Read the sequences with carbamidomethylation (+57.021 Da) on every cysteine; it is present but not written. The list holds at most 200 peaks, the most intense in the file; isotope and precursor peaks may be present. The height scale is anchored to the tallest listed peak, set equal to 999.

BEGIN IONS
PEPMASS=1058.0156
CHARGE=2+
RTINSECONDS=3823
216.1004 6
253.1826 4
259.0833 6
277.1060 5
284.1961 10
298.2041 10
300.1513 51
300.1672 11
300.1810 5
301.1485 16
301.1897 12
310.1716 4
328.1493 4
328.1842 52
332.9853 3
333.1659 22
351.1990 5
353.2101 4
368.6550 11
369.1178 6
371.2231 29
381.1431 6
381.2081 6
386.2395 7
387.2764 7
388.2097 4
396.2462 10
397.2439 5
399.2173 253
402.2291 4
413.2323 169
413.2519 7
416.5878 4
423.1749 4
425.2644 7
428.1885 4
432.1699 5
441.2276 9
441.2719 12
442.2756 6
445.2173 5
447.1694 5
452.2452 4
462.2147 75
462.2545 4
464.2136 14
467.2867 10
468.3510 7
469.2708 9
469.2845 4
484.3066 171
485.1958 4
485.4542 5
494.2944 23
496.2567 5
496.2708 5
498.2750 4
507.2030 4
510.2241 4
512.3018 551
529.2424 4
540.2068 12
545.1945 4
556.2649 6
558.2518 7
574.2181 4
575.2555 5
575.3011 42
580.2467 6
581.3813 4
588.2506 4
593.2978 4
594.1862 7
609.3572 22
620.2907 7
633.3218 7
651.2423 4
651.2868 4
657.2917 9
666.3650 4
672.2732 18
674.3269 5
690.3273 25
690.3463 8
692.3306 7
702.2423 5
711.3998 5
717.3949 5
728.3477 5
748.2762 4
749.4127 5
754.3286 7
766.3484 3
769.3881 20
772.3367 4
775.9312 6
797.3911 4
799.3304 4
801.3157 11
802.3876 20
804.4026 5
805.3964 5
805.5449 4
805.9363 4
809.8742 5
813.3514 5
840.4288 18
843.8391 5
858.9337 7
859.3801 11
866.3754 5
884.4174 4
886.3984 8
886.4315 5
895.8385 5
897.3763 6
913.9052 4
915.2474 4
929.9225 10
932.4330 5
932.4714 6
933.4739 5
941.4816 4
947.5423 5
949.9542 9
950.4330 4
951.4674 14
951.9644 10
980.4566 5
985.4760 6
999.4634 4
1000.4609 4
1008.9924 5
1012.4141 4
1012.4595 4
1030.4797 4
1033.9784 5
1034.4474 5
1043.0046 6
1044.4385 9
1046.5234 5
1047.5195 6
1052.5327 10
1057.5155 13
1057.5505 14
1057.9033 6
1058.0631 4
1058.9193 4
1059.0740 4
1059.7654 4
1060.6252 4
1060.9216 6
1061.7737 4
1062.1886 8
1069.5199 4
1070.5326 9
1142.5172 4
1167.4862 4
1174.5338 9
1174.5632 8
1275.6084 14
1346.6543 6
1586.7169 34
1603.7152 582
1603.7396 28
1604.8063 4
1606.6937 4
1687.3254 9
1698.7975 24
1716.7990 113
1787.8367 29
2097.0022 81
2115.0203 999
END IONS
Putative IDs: {"VDLALPCATQNELDIEDAK": "99%"}
Modifications: only the fixed ones
Chemical formula: C89H147N23O34S
Theoretical neutral mass: 2114.0202 Da
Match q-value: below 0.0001
Observed mass: 2114.017 Da
Order not fixed by the main ion series: V1-L3, N11-L13, E16-K19
Fragment matches: DLA internal (300.1513), ATQ internal (301.1485), b3-H2O (310.1716), b3 (328.1842), b4-H2O (381.2081), b4 (399.2173), y4 (462.2147), a5 (484.3066), b5-H2O (494.2944), b5 (512.3018), y5 (575.3011), b6 (609.3572), PCATQN internal (672.2732), y6 (690.3273), b7 (769.3881), b8 (840.4288), b9 (941.4816), y18-H2O^2 (999.4634), b10 (1069.5199), y10 (1174.5632), y11 (1275.6084), y14 (1603.7152), y15-H2O (1698.7975), y15 (1716.7990), y16 (1787.8367), prec (2115.0203)

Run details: Proteolysis: trypsin.